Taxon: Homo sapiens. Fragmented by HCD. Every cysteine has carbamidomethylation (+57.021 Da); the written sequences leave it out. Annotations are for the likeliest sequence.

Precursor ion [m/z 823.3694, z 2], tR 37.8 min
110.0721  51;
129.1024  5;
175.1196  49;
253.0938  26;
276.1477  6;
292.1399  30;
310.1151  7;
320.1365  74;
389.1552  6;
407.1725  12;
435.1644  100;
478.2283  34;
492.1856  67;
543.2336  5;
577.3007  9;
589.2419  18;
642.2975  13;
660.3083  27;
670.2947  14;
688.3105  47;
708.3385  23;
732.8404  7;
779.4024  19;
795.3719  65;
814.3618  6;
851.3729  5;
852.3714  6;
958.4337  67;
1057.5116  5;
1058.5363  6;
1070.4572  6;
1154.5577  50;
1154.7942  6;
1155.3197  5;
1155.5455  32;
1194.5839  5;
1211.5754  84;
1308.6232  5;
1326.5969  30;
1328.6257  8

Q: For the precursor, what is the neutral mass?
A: It comes to 1644.724 Da, via (m/z − 1.00728) × 2.

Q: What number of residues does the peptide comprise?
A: The peptide is 15 residues long.

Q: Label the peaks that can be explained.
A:
175.1196	y1
478.2283	y4
577.3007	y5
708.3385	y6
795.3719	y7
958.4337	y8
1057.5116	y9
1154.5577	y10
1211.5754	y11
1326.5969	y12
320.1365	b3
435.1644	b4
492.1856	b5
589.2419	b6
688.3105	b7
851.3729	b8
670.2947	b7-H2O
292.1399	a3
407.1725	a4
814.3618	p-H2O^2
253.0938	internal HD
310.1151	internal HDG
110.0721	imm. H

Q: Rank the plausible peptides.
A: [-17.0265]-QAHDGPVYSMVSTDR
How sure: 0.99

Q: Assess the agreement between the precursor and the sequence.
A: Expected m/z 823.3674; deviation +2.4 ppm.

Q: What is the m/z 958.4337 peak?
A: Peak at m/z 958.4337, assigned y8: the last 8 residues (YSMVSTDR), charge 1+.